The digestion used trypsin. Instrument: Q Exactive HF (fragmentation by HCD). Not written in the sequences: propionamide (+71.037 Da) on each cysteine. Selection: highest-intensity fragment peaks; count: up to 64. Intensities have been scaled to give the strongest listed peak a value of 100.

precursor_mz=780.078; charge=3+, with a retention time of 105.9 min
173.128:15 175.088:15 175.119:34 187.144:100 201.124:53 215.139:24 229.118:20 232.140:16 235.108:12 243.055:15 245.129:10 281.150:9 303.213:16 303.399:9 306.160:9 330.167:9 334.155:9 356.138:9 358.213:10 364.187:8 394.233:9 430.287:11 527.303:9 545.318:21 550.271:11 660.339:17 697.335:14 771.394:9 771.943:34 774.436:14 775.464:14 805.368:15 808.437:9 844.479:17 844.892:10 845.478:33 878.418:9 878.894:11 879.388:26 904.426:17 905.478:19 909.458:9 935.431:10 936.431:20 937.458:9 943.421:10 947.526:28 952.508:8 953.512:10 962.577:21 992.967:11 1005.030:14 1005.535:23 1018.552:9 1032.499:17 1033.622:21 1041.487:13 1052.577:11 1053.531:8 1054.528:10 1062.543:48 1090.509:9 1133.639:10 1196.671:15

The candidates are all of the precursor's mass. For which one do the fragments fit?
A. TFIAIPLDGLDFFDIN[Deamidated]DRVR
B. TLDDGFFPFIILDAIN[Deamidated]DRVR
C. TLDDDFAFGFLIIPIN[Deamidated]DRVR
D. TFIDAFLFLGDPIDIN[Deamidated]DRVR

B, i.e. TLDDGFFPFIILDAIN[Deamidated]DRVR. For the b and y ions, the match counts are 4 for A, 12 for B, 9 for C and 5 for D.

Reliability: 0.98
Annotated peaks:
y1	175.119
a2	187.144
b2	215.139
b3	330.167
int. PFI	358.213
y3	430.287
y4-H2O	527.303
y4	545.318
y5	660.339
y13 2+	771.943
y7	844.479
y14 2+	845.478
y16 2+	947.526
y17 2+	1005.030
y17 2+ M+1	1005.535
y18-H2O 2+	1053.531
y18 2+	1062.543